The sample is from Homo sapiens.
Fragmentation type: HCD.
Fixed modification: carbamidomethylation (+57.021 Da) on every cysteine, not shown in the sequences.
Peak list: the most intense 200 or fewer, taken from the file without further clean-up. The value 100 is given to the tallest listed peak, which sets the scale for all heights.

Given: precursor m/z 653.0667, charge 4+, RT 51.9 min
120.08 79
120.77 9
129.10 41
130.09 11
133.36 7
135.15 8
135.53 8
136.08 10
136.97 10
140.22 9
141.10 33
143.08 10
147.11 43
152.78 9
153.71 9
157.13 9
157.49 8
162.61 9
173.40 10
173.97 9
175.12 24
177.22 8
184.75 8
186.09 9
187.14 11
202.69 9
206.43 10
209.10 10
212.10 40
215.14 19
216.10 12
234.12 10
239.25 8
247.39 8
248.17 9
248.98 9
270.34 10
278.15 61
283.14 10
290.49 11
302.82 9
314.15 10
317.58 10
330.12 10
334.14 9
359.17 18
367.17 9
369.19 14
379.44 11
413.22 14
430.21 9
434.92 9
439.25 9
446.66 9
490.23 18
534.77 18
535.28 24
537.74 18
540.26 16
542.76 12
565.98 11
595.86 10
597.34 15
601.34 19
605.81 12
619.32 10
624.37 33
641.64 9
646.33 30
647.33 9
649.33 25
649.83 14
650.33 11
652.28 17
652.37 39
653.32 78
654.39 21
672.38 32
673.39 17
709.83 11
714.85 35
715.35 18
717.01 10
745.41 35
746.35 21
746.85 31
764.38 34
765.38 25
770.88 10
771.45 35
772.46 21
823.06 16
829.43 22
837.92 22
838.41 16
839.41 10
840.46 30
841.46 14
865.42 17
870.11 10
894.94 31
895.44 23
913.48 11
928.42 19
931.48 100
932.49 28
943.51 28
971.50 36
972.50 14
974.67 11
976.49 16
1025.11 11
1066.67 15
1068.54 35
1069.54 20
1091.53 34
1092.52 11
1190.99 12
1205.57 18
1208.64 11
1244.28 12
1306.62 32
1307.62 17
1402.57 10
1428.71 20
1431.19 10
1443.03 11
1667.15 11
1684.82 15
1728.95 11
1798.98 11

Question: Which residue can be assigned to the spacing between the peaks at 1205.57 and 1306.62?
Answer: Measured gap 101.05 versus residue mass 101.05: a match to threonine (T).

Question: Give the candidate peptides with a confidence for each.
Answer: AATLRPETMFGQTNCWVRPDMK - 99%

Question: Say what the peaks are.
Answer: imm(F) = 120.08, y1-H2O = 129.10, y1-NH3 = 130.09, b2 = 143.08, y1 = 147.11, y2 = 278.15, internal RPD = 369.19, y4 = 490.23, y8-NH3++ = 537.74, y5 = 646.33, y6 = 745.41, y12++ = 746.35, y12++ isotope = 746.85, y20+++ = 823.06, b8 = 840.46, y7-H2O = 913.48, y7 = 931.48, y7 isotope = 932.49, a9 = 943.51, b9 = 971.50, b9 isotope = 972.50, y8 = 1091.53, y8 isotope = 1092.52, y9 = 1205.57, y10 = 1306.62, y10 isotope = 1307.62
Likely interfering peptide: APNFVMSAAHCVANVNVR (3+), giving y1 = 175.12, b3 = 283.14, b4 = 430.21, y5 = 601.34, y6 = 672.38, y7 = 771.45, y9 = 1068.54